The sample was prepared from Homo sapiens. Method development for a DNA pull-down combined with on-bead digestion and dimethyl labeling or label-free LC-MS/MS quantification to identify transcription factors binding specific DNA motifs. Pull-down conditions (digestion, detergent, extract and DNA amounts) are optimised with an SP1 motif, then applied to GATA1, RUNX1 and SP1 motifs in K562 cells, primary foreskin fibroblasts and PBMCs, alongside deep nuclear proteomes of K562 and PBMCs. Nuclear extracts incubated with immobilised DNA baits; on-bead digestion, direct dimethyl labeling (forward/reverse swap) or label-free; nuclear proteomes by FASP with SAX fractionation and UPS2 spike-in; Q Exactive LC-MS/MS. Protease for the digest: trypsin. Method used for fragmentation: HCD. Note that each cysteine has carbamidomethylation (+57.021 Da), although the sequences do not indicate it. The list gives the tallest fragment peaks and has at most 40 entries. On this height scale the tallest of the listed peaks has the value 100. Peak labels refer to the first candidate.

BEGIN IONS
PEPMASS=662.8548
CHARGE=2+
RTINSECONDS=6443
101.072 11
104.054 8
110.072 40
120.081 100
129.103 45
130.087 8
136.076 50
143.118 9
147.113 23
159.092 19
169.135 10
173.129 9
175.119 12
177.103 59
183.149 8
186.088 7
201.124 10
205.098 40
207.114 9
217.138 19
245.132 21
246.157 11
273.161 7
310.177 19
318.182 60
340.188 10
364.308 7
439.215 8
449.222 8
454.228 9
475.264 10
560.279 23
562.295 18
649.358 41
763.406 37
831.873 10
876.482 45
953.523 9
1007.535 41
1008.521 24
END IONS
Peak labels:
* 104.054 = M immonium
* 120.081 = F immonium
* 129.103 = y1-H2O
* 130.087 = y1-NH3
* 136.076 = Y immonium
* 147.113 = y1
* 177.103 = a2
* 205.098 = b2
* 217.138 = internal IM-CO
* 245.132 = internal IM
* 310.177 = y2
* 318.182 = b3
* 340.188 = internal PLE
* 439.215 = y3
* 449.222 = b4
* 454.228 = internal NPLE
* 649.358 = y5
* 763.406 = y6
* 876.482 = y7
* 1007.535 = y8
Leading candidate: GFIMINPLEYK
Confidence: 0.99
Molecular formula: C63H97N13O16S | Protein match: Endonuclease 8-like 3 (NEIL3, Q8TAT5) | Position in protein: 100-110 | Neutral mass: 1323.695 Da